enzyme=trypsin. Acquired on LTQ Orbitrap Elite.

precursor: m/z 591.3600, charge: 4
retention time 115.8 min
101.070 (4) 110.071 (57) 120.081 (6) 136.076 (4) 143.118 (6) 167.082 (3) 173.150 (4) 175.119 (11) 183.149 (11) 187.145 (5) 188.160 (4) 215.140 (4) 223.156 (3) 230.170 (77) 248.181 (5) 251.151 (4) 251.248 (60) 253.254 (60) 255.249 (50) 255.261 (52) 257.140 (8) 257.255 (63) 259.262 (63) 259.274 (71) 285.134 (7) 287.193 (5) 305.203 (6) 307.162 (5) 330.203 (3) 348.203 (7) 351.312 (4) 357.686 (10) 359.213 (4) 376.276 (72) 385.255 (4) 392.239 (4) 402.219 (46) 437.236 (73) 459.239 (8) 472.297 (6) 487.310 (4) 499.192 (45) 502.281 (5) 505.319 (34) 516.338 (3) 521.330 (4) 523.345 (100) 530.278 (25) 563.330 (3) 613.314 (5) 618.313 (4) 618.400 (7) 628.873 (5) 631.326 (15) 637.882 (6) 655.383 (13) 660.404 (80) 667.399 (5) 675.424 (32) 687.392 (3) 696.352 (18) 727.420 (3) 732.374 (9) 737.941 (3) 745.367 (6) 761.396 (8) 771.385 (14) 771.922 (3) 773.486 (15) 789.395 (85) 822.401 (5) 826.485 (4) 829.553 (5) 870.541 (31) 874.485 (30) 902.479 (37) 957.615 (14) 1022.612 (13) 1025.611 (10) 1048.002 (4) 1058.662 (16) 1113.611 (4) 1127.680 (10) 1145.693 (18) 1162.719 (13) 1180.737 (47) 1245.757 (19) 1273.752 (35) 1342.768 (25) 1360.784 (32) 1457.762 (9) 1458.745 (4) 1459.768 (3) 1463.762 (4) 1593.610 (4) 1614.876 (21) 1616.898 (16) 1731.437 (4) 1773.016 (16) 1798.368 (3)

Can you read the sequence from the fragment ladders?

The neutral mass of the precursor (m/z 591.3600, 4+) is 2361.411 Da.

y-ion ladder, read starting at the C-terminus, from H2O plus a proton (19.018):
y1 376.276: +357.258 = K(+229.16)
y2 505.319: +129.043 = E
y3 618.400: +113.081 = L/I
y4 675.424: +57.024 = G
From the last y ion up to MH+: 1686.99 = residues not identified by this step

Start at 1.007 (a proton) and follow the b series from the N-terminus:
b? 829.553: +828.546 = residues not identified by this step
b? 957.615: +128.062 = Q
b? 1058.662: +101.047 = T
b? 1145.693: +87.031 = S
b? 1273.752: +128.059 = Q
b? 1360.784: +87.032 = S

Joining the ladders at b 1360.784 and y 675.424: 327.22 = residues not identified by this step

That gives [828.546]QTSQS[327.22]GLEK(+229.16); these steps do not settle the rest. Any L could be I.

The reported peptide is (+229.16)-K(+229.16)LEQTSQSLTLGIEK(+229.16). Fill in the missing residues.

828.546 Da is (+229.16)-K(+229.16)LE, whose residues add up to 828.547.
327.22 Da is LTL, whose residues add up to 327.216.
Peptide mass: 2361.409 Da (calculated).

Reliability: 99%
Peak labels:
101.07 → immonium Q
230.17 → intact tag
376.28 → y1
487.31 → y2-H2O
505.32 → y2
618.40 → y3
675.42 → y4
829.55 → b3
957.62 → b4
1058.66 → b5
1127.68 → b6-H2O
1145.69 → b6
1245.76 → a7
1273.75 → b7
1342.77 → b8-H2O
1360.78 → b8